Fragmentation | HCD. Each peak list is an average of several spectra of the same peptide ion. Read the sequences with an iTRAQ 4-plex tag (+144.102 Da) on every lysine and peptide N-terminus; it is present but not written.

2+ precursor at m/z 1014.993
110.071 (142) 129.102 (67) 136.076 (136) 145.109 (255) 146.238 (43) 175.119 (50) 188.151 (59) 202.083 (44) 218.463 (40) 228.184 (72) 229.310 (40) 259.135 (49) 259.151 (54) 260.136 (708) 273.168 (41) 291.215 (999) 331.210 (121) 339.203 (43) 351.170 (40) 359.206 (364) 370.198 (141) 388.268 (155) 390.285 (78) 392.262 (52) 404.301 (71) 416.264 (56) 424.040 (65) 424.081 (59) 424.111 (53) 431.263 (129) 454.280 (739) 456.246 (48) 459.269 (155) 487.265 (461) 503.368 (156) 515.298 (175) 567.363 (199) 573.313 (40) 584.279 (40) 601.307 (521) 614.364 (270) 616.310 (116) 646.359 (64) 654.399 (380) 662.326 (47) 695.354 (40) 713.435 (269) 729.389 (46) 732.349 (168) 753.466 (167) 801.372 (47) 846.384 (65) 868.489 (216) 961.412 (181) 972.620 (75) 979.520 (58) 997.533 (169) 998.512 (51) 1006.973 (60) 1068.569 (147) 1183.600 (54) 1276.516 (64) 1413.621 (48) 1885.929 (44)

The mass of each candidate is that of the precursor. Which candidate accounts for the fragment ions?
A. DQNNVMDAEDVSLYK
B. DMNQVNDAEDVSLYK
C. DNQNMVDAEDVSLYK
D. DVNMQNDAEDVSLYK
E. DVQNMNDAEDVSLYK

E, which is DVQNMNDAEDVSLYK. b and y ions matched to peaks: 13 for A, 14 for B, 13 for C, 15 for D and 17 for E.

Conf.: firm, 99%
Identified fragments:
- 291.215: y1
- 454.280: y2
- 567.363: y3
- 654.399: y4
- 753.466: y5
- 868.489: y6
- 997.533: y7
- 1068.569: y8
- 1183.600: y9
- 260.136: b1
- 359.206: b2
- 487.265: b3
- 601.307: b4
- 732.349: b5
- 846.384: b6
- 961.412: b7
- 1276.516: b10
- 979.520: y7-H2O
- 584.279: b4-NH3
- 331.210: a2
- 459.269: a3
- 573.313: a4
- 136.076: imm(Y)
- 145.109: cleaved tag